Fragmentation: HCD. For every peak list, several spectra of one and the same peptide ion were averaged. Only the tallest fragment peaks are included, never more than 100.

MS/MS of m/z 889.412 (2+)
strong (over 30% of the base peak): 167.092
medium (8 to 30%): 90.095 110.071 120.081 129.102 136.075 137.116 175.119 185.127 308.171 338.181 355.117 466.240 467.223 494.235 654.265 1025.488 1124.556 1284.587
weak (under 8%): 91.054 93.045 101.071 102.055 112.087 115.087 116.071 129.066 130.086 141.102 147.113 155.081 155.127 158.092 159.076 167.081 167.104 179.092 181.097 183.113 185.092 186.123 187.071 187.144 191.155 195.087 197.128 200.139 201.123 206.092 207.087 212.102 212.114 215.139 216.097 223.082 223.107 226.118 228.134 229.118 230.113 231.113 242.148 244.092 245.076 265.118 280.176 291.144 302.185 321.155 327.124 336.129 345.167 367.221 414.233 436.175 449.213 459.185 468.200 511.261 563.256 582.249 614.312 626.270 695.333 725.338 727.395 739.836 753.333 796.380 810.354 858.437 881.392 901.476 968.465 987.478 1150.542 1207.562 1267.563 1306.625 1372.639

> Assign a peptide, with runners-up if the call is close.
GELH[Carbamidomethyl]C[Carbamidomethyl]VGATTLDEYR (confidence 0.98)

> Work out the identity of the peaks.
imm. H = 110.071 | y2 = 338.181 | y11 = 1284.587 | y9 = 1025.488 | y1 = 175.119 | y3 = 467.223 | y10 = 1124.556 | imm. Y = 136.075 | b4 = 494.235 | a4 = 466.240 | b5 = 654.265 | a5 = 626.270 | y1-NH3 = 158.092 | b2 = 187.071 | y12(2+) = 739.836 | y2-NH3 = 321.155 | imm. E = 102.055 | a2 = 159.076 | y8 = 968.465 | y6 = 796.380 | y4 = 582.249 | b6 = 753.333 | y3-H2O = 449.213 | imm. R-NH3 = 112.087 | a6 = 725.338 | y5 = 695.333 | internal LH[Carbamidomethyl]C[Carbamidomethyl] = 468.200 | internal VGA = 228.134 | internal GAT-H2O = 212.102 | y11-NH3 = 1267.563 | internal GAT = 230.113 | b7 = 810.354 | b8 = 881.392

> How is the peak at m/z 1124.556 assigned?
The peak at m/z 1124.556 is the ion y10, which here means the last 10 residues (VGATTLDEYR), charge 1+.

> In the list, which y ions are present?
y1, y2, y3, y4, y5, y6, y8, y9, y10, y11 and y12.

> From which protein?
Chaperone protein ClpB (clpB, P63284), residues 306 to 320.

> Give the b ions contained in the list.
b2, b4, b5, b6, b7 and b8.